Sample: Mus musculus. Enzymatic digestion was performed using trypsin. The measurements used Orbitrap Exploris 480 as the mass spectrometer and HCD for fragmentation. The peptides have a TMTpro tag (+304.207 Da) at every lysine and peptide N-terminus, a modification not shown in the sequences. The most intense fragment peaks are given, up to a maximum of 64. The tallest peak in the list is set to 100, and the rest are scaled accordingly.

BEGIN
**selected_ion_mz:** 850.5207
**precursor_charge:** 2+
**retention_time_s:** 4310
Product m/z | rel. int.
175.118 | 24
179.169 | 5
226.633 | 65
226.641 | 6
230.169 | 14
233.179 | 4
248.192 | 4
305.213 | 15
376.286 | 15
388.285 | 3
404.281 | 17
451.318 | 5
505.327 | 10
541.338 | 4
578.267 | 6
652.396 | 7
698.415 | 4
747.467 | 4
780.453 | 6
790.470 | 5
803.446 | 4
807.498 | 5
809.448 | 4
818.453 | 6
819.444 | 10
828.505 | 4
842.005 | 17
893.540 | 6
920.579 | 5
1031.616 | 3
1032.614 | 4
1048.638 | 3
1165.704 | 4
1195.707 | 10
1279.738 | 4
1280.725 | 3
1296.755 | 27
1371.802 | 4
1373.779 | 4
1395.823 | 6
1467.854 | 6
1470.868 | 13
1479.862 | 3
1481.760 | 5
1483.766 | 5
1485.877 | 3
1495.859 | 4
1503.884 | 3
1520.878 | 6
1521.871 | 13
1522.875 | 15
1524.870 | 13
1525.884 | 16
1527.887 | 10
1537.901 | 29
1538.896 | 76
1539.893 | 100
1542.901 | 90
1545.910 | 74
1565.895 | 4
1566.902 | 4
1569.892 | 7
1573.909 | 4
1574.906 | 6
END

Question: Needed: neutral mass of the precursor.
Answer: Evaluating 2 × (m/z − 1.00728) gives 1699.027 Da.

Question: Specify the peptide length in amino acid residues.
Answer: 9 residues in total.

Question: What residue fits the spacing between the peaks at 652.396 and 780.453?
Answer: A residue mass of 128.059, that of glutamine (Q), matches the observed gap of 128.057.

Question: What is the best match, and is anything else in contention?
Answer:
#1 VTFQLKAER, very high, 99%

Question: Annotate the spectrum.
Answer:
175.118	y1
305.213	cleaved tag
376.286	a1
404.281	b1
505.327	b2
652.396	b3
780.453	b4
790.470	y4-17
807.498	y4
842.005	parent-17^2+
893.540	b5
920.579	y5
1031.616	y6-17
1032.614	y6-17 isotope
1048.638	y6
1195.707	y7
1279.738	y8-17
1296.755	y8

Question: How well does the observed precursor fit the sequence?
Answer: theoretical_mz=850.5212; error=-0.6 ppm.

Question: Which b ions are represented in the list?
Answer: b1, b2, b3, b4 and b5.

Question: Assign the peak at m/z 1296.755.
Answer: The m/z 1296.755 peak is y8, meaning the last 8 residues (TFQLKAER), charge 1+.

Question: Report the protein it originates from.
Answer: Myosin-2 (Myh2, G3UW82), residues 276 to 284 (other genes whose proteins hold it: 4).